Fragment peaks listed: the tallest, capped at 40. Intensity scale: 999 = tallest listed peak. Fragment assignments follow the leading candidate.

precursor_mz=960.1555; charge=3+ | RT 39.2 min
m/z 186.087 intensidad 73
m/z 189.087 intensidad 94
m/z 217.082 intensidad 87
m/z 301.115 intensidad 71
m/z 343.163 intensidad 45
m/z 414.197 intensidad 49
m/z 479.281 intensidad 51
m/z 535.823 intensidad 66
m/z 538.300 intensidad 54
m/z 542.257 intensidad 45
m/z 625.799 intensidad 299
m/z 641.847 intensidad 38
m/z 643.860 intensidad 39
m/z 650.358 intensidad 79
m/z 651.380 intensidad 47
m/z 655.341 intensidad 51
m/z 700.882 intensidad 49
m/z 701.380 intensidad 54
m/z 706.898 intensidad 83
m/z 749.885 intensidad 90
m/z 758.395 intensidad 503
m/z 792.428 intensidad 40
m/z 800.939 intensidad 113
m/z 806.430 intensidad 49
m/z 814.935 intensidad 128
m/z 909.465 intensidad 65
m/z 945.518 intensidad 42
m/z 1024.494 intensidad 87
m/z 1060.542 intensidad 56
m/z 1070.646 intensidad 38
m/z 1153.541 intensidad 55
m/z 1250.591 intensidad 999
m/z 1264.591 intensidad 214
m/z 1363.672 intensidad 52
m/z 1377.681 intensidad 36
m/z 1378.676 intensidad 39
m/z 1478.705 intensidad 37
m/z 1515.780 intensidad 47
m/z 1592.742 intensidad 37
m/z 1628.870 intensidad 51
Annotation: 538.30 y_4+, 651.38 y_5+ +I, 909.47 y_7+ +EE, 1024.49 y_8+ +D, 1153.54 y_9+ +E, 1250.59 y_10+ +P, 625.80 y_10++, 1363.67 y_11+ +I, 1478.71 y_12+ +D, 1592.74 y_13+ +N, 217.08 b_2+ +SE, 945.52 b_8+, 1060.54 b_9+ +D, 643.86 b_11++ +LL, 700.88 b_12++ +N, 1515.78 b_13+ +D, 758.40 b_13++, 1628.87 b_14+ +I, 814.94 b_14++, 749.89 b_13-NH3++, 806.43 b_14-NH3++, 189.09 a_2+, 343.16 internal-LND, 701.38 b_12++ 13C
Suggested sequence: SEPSRFKIDLLNDIPEDEEISLYR
Reliability: 0.99
Modified residues: none
Molecular formula: C127H200N32O44
Error: +1.8 ppm
Bond coverage: 12 of 23
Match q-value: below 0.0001
Protein: Threonine--tRNA ligase (thrS, B2UMJ4)
Protein's organism: Akkermansia muciniphila
Further peaks fit a co-eluting peptide: NADIQLPVVEMSVDSACK [z=2] - 186.09 b_2+, 301.12 b_3+, 414.20 b_4+, 542.26 b_5+, 655.34 b_6+, 1264.59 y_12+, 1377.68 y_13+

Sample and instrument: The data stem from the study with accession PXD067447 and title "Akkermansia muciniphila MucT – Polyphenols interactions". Derived from Akkermansia muciniphila ATCC BAA-835. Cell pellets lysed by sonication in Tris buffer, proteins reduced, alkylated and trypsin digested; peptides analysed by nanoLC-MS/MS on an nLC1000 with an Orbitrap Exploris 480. Sample conditions: strain: MucT (ATCC BAA-835); material: cells; medium: basal medium; treatment: vehicle control; time: 12 h. Protease for the digest: trypsin. Instrument used: Orbitrap Exploris 480. Fragmentation used: HCD.